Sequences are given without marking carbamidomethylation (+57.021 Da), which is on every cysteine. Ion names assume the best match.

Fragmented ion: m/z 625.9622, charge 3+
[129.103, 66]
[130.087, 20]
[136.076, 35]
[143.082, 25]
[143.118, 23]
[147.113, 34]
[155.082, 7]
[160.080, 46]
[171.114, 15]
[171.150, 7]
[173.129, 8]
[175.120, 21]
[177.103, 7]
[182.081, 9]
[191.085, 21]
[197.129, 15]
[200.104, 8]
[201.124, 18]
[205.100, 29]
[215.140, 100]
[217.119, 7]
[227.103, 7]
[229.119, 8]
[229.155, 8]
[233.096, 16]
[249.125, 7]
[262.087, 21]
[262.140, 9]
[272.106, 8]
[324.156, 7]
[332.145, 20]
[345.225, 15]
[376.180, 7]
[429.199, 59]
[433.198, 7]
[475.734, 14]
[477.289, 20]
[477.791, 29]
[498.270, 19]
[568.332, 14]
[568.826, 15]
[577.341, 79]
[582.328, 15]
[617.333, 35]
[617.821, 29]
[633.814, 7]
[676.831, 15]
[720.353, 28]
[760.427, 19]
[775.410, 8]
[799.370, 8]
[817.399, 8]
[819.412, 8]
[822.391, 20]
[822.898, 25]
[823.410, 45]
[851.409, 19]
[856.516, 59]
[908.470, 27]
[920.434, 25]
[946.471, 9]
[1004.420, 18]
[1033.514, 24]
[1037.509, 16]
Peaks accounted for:
m/z 175.120: y1
m/z 205.100: a2
m/z 233.096: b2
m/z 272.106: b3-H2O
m/z 617.333: y6
m/z 676.831: y13 2+
m/z 720.353: y14 2+
m/z 822.391: y16 2+
m/z 822.898: y16 2+ 13C
m/z 908.470: y9
m/z 1037.509: y10
Sequences that fit:
1) MTGFSSEVEGPHGGTLNR: 90%
Modifications: none
Elemental formula: C78H122N24O28S
Mass error: +3.5 ppm
Matched intensity: 17%
Cleavages seen: 7 of 17
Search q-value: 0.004

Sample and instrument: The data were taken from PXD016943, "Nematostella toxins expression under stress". The analysed material came from Nematostella vectensis. Sample details: material: whole polyps (3 females pooled); strain: North Carolina population; treatment: control (20 °C, normal conditions). Protein digestion was performed with trypsin. Spectra from Q Exactive, fragmentation method HCD.